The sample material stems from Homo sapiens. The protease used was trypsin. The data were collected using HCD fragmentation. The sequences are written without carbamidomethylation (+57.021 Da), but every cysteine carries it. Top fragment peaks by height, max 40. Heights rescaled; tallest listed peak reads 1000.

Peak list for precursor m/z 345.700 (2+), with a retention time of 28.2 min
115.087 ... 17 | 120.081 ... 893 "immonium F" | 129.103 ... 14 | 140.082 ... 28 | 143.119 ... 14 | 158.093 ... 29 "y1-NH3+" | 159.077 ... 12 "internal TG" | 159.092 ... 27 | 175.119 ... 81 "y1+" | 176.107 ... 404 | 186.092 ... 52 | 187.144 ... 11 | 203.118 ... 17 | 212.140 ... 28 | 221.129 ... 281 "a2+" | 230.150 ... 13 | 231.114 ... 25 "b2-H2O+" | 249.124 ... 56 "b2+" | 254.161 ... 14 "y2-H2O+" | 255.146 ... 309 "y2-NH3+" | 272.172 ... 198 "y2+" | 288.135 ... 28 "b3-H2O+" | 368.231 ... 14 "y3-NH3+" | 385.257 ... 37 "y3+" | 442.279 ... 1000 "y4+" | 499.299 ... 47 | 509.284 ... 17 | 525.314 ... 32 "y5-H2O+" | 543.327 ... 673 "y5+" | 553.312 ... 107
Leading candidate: FTGLPR
Certainty: confident
Modifications: none
Formula: C32H51N9O8
Matched intensity: 82%
Bonds covered: 5 of 5
Observed mass: 689.385 Da
Residues whose order the peaks leave open: none